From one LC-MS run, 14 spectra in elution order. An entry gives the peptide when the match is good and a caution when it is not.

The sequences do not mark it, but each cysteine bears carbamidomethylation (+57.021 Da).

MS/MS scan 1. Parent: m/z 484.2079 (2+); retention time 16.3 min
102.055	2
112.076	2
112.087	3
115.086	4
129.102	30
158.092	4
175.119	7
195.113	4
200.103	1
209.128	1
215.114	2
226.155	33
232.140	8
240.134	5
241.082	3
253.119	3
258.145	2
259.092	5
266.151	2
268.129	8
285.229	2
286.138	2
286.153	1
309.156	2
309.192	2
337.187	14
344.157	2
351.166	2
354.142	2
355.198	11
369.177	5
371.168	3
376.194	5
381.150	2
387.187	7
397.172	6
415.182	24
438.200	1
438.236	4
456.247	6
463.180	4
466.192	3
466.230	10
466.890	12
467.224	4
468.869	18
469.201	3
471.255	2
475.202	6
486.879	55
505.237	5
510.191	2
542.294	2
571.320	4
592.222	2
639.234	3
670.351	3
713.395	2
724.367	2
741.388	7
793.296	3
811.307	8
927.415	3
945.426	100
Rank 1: LCNGM(+15.99)SNR (moderate, 75%)
Fragment assignments: 112.087 -> immonium R-NH3; 158.092 -> y1-NH3; 175.119 -> y1; 376.194 -> y3; 475.202 -> precursor-H2O^2; 592.222 -> b5; 793.296 -> b7

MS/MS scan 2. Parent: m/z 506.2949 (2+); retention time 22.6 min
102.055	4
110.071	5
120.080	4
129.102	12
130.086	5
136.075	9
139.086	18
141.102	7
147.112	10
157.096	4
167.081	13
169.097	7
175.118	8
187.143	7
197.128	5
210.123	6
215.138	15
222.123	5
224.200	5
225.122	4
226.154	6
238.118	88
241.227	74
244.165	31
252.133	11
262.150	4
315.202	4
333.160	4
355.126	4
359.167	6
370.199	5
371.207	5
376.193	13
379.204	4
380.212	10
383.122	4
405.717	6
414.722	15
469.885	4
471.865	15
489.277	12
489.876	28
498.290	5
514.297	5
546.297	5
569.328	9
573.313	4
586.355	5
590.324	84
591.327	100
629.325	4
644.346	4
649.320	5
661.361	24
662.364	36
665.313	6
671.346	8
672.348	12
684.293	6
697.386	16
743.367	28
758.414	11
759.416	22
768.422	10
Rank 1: RRQQQAPK (high, 90%)
Error: +1.9 ppm | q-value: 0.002
Fragment assignments: 129.102 -> y1-H2O; 130.086 -> y1-NH3; 147.112 -> y1; 226.154 -> y2-H2O; 244.165 -> y2; 315.202 -> y3; 569.328 -> b4; 697.386 -> b5; 768.422 -> b6

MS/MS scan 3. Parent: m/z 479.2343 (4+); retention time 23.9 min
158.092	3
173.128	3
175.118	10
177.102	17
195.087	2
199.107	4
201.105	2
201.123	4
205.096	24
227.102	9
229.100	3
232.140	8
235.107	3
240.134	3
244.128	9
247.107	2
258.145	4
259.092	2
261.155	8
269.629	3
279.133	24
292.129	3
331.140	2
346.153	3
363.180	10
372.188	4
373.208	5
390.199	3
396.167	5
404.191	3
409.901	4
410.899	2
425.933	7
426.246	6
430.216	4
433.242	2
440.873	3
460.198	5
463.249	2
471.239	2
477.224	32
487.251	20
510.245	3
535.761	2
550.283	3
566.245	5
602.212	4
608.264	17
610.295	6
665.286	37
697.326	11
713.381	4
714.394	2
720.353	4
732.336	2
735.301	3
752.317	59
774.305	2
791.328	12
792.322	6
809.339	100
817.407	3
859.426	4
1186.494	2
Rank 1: KETKPEPMEEDLPENK (high, 90%)
Error: -0.4 ppm | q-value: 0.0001
Fragment assignments: 240.134 -> b2-H2O; 244.128 -> y4^2; 258.145 -> b2; 261.155 -> y2; 372.188 -> y3-H2O; 390.199 -> y3; 471.239 -> b8^2; 487.251 -> y4; 535.761 -> b9^2; 713.381 -> b6
Probably co-isolated: FGSGMNMGR, 2+, precursor 478.71. Ions: 175.118 -> y1; 205.096 -> b2; 232.140 -> y2; 292.129 -> b3; 363.180 -> y3; 477.224 -> y4; 608.264 -> y5; 665.286 -> y6; 752.317 -> y7; 809.339 -> y8

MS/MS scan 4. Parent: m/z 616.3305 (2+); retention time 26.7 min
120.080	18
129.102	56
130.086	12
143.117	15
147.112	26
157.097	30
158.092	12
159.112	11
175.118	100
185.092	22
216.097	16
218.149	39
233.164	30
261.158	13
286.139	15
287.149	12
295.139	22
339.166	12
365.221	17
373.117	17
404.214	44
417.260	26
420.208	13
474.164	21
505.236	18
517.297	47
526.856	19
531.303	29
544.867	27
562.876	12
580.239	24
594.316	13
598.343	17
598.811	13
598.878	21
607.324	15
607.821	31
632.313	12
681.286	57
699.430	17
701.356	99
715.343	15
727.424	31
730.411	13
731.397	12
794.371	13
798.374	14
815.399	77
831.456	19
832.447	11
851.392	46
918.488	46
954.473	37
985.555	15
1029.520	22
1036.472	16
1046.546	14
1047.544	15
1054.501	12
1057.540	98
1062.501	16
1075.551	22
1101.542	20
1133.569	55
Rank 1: LFRNPVTNDR (very high, 99%)
Error: -0.4 ppm | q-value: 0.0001
Fragment assignments: 120.080 -> immonium F; 158.092 -> y1-NH3; 175.118 -> y1; 233.164 -> a2; 261.158 -> b2; 417.260 -> b3; 505.236 -> y4; 531.303 -> b4; 607.324 -> precursor-H2O^2; 607.821 -> precursor-NH3^2; 699.430 -> a6; 701.356 -> y6; 727.424 -> b6; 798.374 -> y7-NH3; 815.399 -> y7; 954.473 -> y8-NH3; 1057.540 -> b9; 1101.542 -> y9-NH3
Probably co-isolated: KLPCDTPGQGLTCSGEK, 3+, precursor 616.63. Ions: 147.112 -> y1; 420.208 -> y4; 580.239 -> y5; 681.286 -> y6; 715.343 -> b6; 794.371 -> y7; 851.392 -> y8; 1036.472 -> y10; 1054.501 -> b10

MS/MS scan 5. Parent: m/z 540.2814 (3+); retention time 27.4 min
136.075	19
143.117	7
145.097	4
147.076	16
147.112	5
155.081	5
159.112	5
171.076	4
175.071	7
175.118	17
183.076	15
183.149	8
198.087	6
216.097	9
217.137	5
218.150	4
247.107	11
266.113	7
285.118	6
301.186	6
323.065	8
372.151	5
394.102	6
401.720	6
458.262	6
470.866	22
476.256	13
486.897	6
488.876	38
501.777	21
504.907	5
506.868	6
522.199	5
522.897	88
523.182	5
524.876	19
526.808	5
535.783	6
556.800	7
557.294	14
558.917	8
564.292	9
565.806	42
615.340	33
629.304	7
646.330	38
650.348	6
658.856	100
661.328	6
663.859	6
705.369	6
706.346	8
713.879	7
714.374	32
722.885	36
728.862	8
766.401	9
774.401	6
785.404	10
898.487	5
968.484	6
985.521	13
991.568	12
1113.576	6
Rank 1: SSQSVQSIRPPYNR (very high, 99%)
Error: +0.0 ppm | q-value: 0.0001
Fragment assignments: 136.075 -> immonium Y; 147.076 -> a2; 175.071 -> b2; 175.118 -> y1; 198.087 -> int. SQ-H2O; 216.097 -> int. SQ; 285.118 -> b3-H2O; 372.151 -> b4-H2O; 401.720 -> y6^2; 458.262 -> y7^2; 501.777 -> y8^2; 535.783 -> b10^2; 556.800 -> y9-H2O^2; 557.294 -> y9-NH3^2; 565.806 -> y9^2; 615.340 -> y10^2; 629.304 -> y5-NH3; 646.330 -> y5; 650.348 -> y11-NH3^2; 658.856 -> y11^2; 713.879 -> y12-H2O^2; 714.374 -> y12-NH3^2; 722.885 -> y12^2; 766.401 -> y13^2; 785.404 -> y6-NH3; 898.487 -> y7-NH3; 985.521 -> y8-NH3; 1113.576 -> y9-NH3

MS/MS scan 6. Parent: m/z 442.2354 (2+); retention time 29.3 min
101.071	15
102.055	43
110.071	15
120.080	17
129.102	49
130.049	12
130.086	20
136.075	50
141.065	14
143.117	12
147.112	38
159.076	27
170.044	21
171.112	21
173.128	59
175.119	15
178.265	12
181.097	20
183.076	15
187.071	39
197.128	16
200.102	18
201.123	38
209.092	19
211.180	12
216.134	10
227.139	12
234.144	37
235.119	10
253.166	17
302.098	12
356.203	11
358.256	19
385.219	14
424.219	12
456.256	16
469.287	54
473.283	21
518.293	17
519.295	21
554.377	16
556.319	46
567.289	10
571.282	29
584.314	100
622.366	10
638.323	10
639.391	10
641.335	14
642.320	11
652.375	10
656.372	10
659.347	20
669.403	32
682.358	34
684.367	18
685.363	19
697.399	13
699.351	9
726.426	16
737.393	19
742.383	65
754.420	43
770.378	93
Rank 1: (+42.01)-SGLSGPPAR (very high, 99%)
Error: +0.4 ppm | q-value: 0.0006
Fragment assignments: 102.055 -> a1; 130.049 -> b1; 159.076 -> a2; 175.119 -> y1; 187.071 -> b2; 567.289 -> y6-NH3; 584.314 -> y6; 697.399 -> y7; 737.393 -> y8-NH3; 754.420 -> y8

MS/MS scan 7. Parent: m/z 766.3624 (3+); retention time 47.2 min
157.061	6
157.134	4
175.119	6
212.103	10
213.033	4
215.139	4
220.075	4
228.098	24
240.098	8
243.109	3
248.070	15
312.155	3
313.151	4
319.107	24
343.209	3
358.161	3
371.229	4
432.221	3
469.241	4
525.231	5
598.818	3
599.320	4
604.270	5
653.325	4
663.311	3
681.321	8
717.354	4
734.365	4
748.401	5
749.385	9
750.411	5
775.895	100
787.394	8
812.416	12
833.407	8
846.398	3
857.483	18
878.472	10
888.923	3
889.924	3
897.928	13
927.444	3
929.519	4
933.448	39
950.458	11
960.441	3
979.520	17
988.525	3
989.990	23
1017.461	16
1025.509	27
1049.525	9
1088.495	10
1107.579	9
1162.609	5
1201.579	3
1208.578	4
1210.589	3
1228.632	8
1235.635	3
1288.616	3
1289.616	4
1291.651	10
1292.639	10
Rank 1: SCALAEDPQELRDGFQHPAR (very high, 99%)
Error: -0.0 ppm | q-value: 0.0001
Fragment assignments: 175.119 -> y1; 220.075 -> a2; 248.070 -> b2; 319.107 -> b3; 343.209 -> y3; 598.818 -> y10^2; 599.320 -> y10^2 M+1; 775.895 -> y13^2; 812.416 -> y7; 833.407 -> y14^2; 888.923 -> y15-H2O^2; 897.928 -> y15^2; 927.444 -> y8; 933.448 -> y16^2; 989.990 -> y17^2; 1017.461 -> b18-H2O^2; 1025.509 -> y18^2

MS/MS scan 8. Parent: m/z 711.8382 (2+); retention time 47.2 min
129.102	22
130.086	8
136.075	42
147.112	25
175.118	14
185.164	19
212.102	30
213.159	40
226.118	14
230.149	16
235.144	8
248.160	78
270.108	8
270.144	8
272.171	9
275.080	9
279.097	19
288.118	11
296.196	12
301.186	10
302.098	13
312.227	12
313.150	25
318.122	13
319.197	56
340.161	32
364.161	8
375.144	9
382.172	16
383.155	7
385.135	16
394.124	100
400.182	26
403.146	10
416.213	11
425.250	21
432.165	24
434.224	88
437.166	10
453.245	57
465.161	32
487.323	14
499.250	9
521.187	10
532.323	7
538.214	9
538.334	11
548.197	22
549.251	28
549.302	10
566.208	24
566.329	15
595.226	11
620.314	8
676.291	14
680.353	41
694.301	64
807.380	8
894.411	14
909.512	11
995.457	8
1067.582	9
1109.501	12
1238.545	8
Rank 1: LAENTSCDFLPR (high, 90%)
Error: +0.7 ppm | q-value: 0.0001
Fragment assignments: 175.118 -> y1; 272.171 -> y2; 532.323 -> y4; 807.380 -> y6; 894.411 -> y7; 995.457 -> y8; 1109.501 -> y9; 1238.545 -> y10

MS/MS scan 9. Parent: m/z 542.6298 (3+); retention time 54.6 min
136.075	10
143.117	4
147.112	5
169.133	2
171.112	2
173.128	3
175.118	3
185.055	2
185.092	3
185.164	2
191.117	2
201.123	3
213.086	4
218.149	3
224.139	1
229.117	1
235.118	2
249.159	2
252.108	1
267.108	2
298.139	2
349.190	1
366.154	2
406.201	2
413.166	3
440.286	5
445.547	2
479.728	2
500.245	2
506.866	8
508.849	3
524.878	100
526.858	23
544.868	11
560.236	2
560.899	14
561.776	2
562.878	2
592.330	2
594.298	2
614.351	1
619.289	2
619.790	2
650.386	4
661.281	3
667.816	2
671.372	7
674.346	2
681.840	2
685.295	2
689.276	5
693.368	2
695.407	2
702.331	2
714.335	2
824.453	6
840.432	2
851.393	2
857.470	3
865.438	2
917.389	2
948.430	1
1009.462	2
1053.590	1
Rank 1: AVSLDSPVSVGSSPPVK (high, 90%)
Error: +0.2 ppm | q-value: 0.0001
Fragment assignments: 143.117 -> a2; 147.112 -> y1; 171.112 -> b2; 440.286 -> y4; 614.351 -> y6; 671.372 -> y7; 857.470 -> y9; 1053.590 -> y11
Probably co-isolated: FPAEDEFPDLSAHNNHMAK, 4+, precursor 543.25. Ions: 218.149 -> y2; 349.190 -> y3; 560.236 -> b5; 689.276 -> b6; 714.335 -> y6; 851.393 -> y7; 1009.462 -> y9

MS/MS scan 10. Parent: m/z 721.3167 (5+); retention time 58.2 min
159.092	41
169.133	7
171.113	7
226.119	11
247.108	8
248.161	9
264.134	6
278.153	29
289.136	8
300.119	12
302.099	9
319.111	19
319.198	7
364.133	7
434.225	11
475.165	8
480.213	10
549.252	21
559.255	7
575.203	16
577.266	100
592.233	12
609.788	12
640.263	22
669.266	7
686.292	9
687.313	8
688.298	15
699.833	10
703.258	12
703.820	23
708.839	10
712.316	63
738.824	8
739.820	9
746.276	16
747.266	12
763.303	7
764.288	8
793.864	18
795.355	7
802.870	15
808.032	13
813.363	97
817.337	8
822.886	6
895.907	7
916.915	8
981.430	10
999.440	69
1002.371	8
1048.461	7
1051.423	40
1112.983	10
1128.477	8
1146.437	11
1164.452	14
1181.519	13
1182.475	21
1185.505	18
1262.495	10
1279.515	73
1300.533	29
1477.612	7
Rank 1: SPLGFYCDQNPVESSMCQSNSRDHLSDKESK (low, 60%)
Fragment assignments: 699.833 -> y12-NH3^2; 895.907 -> y15^2; 1048.461 -> y18^2; 1051.423 -> b9-NH3; 1112.983 -> y19^2; 1182.475 -> b10; 1262.495 -> b11-NH3
Probably co-isolated: QYANDNGVDGEWTYDDATK, 3+, precursor 721.30. Ions: 248.161 -> y2; 319.198 -> y3; 434.225 -> y4; 549.252 -> y5; 592.233 -> b5; 712.316 -> y6; 763.303 -> b7; 813.363 -> y7; 999.440 -> y8; 1128.477 -> y9; 1185.505 -> y10; 1300.533 -> y11

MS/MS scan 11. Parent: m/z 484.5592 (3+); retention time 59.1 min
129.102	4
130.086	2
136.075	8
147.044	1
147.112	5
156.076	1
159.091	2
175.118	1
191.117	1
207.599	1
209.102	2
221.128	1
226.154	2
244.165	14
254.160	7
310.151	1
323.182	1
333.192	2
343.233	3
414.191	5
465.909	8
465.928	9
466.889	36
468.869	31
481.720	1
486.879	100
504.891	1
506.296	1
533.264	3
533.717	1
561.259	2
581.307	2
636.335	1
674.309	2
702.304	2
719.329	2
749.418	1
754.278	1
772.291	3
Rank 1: AHTMTDDVTFWK (high, 90%)
Error: +0.5 ppm | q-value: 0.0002
Fragment assignments: 129.102 -> y1-H2O; 130.086 -> y1-NH3; 147.112 -> y1; 159.091 -> immonium W; 209.102 -> b2; 310.151 -> b3; 333.192 -> y2; 581.307 -> y4; 754.278 -> b7-H2O; 772.291 -> b7

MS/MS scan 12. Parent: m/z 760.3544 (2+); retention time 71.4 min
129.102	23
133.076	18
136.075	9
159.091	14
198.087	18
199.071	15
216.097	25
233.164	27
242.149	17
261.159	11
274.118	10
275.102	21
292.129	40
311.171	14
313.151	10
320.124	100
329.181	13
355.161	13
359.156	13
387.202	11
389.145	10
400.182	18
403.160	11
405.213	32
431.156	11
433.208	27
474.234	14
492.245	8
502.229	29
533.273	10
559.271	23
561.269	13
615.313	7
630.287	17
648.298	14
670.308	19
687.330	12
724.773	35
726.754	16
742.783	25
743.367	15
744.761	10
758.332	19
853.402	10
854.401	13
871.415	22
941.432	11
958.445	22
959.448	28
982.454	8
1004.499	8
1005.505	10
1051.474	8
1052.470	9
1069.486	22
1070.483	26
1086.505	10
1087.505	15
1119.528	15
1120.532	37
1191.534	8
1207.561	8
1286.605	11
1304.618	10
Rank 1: AVDFSGHDLGSCVR (low, 55%)
Fragment assignments: 405.213 -> a4; 433.208 -> b4; 502.229 -> b5-H2O; 982.454 -> y9-H2O; 1069.486 -> y10-H2O; 1070.483 -> y10-NH3; 1086.505 -> b11; 1087.505 -> y10

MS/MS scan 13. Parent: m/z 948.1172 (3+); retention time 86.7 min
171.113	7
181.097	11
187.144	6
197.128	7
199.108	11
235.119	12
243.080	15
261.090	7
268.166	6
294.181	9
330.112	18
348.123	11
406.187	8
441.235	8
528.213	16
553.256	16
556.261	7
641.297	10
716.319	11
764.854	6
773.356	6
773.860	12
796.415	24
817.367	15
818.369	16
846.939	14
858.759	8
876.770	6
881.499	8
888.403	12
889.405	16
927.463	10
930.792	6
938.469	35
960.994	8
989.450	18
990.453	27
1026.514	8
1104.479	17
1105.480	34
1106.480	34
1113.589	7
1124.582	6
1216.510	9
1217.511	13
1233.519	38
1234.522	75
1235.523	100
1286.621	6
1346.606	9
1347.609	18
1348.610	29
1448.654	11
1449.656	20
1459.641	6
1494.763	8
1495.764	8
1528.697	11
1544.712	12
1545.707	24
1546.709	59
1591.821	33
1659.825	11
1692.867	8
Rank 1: ITAEDCTMEVTPGAEIQDGRFNLFK (high, 90%)
Error: -0.5 ppm | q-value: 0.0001
Fragment assignments: 187.144 -> a2; 197.128 -> b2-H2O; 268.166 -> b3-H2O; 294.181 -> y2; 796.415 -> y14^2; 846.939 -> y15^2; 881.499 -> y7; 960.994 -> y17^2; 1026.514 -> y18^2; 1124.582 -> y9; 1233.519 -> b11-H2O; 1348.610 -> b24^2; 1494.763 -> y13; 1495.764 -> y13 M+1; 1591.821 -> y14; 1692.867 -> y15

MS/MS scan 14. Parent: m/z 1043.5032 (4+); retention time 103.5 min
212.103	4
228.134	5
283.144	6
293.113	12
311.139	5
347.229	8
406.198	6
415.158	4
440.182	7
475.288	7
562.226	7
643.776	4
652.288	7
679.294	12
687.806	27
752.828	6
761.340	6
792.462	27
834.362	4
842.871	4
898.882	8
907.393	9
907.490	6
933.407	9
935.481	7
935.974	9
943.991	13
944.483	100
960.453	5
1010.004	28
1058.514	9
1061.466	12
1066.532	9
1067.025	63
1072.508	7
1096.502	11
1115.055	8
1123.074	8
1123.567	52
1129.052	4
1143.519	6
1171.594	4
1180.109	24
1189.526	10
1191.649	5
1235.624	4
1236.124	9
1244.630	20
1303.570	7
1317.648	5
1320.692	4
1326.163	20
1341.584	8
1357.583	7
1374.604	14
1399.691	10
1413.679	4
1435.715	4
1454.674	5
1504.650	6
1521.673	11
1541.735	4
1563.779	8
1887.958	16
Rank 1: ADNNFNKEQQNAFYEILNMPNLNEEQRNGFIQSLK (high, 90%)
Error: -0.7 ppm | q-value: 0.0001
Fragment assignments: 347.229 -> y3; 406.198 -> int. YEI; 415.158 -> b4; 440.182 -> int. FYE; 475.288 -> y4; 562.226 -> b5; 643.776 -> b11-NH3^2; 652.288 -> b11^2; 679.294 -> b12-NH3^2; 687.806 -> b12^2; 752.828 -> b13-NH3^2; 761.340 -> b13^2; 792.462 -> y7; 834.362 -> b14-NH3^2; 842.871 -> b14^2; 898.882 -> b15-NH3^2; 907.393 -> b15^2; 933.407 -> b8; 935.481 -> y16-NH3^2; 935.974 -> y16-NH3^2 M+1; 943.991 -> y16^2; 1061.466 -> b9; 1066.532 -> y18^2; 1123.074 -> y19^2; 1189.526 -> b10; 1235.624 -> y21-NH3^2; 1236.124 -> y21-NH3^2 M+1; 1303.570 -> b11; 1357.583 -> b12-NH3; 1374.604 -> b12; 1504.650 -> b13-NH3; 1521.673 -> b13

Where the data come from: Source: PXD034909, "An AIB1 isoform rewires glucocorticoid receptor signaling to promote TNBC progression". Derived from Homo sapiens. The study examines alternative splicing of the NCOA3/AIB1 coactivator and identifies a murine isoform lacking exon 5 (AIB1∆5). The isoform was expressed in HEK-293T cells, immunoprecipitated with an AIB1 antibody and analysed by mass spectrometry to map its N-terminal start site. Experimental condition: strain: HEK-293T; material: cells; genotype: transient overexpression of murine AIB1 exon 5 skipped isoform (AIB1∆5); time: 24 h after transfection; treatment: pull-down with anti-AIB1 antibody; extract: AIB1 immunoprecipitate. Protein digestion was performed with trypsin. Instrument: Orbitrap Fusion Lumos (fragmentation by HCD).